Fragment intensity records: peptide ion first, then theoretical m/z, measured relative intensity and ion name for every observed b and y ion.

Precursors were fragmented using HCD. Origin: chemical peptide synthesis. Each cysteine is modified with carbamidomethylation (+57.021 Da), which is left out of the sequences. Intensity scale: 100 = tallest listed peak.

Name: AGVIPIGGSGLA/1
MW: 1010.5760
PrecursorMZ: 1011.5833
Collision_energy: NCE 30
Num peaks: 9
228.134 22 b3
341.218 11 b4
438.271 15 b5
461.235 14 y6
551.355 7 b6
671.372 100 y8
752.430 4 b9
784.456 6 y9
809.452 6 b10

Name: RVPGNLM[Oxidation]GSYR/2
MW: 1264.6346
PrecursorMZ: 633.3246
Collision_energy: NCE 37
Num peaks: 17
175.119 100 y1
256.177 63 b2
319.193 6 b6 2+
338.182 15 y2
392.710 6 b7 2+
410.251 4 b4
425.214 6 y3
482.236 35 y4
505.740 11 y9 2+
524.294 33 b5
637.378 39 b6
784.413 6 b7
913.420 6 y8
928.467 13 b9
1010.472 20 y9
1091.530 6 b10
1109.541 7 y10

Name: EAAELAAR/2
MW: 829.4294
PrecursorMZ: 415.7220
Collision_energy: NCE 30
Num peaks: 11
175.119 22 y1
201.087 54 b2
215.642 2 y4 2+
246.156 23 y2
272.124 4 b3
280.164 2 y5 2+
317.193 76 y3
430.277 100 y4
559.320 49 y5
630.357 60 y6
701.394 7 y7

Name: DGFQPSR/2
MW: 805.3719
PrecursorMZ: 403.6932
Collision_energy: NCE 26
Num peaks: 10
173.056 5 b2
175.119 6 y1
244.135 3 y4 2+
317.669 4 y5 2+
320.124 15 b3
359.204 100 y3
448.183 2 b4
487.262 44 y4
634.331 7 y5
691.352 2 y6

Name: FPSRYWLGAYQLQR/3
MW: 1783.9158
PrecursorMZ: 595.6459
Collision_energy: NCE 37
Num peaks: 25
175.119 44 y1
245.128 5 b2
303.178 17 y2
354.195 4 y5 2+
416.262 45 y3
419.206 4 b6 2+
475.748 1 b7 2+
488.262 12 b4
504.259 9 b8 2+
544.320 49 y4
651.325 11 b5
707.383 56 y5
727.389 3 y11 2+
770.905 34 y12 2+
778.421 23 y6
819.431 74 y13 2+
835.442 100 y7
837.404 25 b6
948.526 19 y8
950.488 4 b7
1007.510 15 b8
1078.547 8 b9
1134.605 4 y9
1241.610 2 b10
1297.669 5 y10

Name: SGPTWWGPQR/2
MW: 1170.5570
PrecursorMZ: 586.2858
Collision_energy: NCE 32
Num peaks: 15
145.061 3 b2
175.119 10 y1
242.114 5 b3
343.161 7 b4
400.230 13 y3
415.209 2 y6 2+
457.252 71 y4
514.259 30 y8 2+
529.241 4 b5
542.770 3 y9 2+
643.331 100 y5
715.320 2 b6
829.410 44 y6
930.458 20 y7
1027.511 4 y8